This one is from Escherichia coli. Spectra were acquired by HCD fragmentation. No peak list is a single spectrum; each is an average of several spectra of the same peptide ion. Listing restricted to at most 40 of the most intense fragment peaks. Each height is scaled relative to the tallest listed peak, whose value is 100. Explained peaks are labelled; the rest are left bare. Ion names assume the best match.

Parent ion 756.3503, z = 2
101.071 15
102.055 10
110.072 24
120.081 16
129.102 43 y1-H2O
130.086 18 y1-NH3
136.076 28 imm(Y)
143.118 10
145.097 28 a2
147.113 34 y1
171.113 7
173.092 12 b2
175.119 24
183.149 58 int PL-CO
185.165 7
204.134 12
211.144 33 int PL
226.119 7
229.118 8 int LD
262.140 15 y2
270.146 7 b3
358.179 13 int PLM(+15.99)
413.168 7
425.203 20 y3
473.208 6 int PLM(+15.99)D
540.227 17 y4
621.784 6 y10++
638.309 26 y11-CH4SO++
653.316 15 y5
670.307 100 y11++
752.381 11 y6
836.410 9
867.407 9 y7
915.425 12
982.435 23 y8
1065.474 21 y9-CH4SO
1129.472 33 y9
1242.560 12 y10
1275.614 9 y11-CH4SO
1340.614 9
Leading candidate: TAPLM(+15.99)DDVLDYDK, probability 99%
Calculated monoisotopic mass: 1510.6861 Da | Protein match: PFL-like enzyme TdcE (tdcE, P42632) | Residues: 467-479 | Taxon: Escherichia coli | Residues whose order the peaks leave open: T1-A2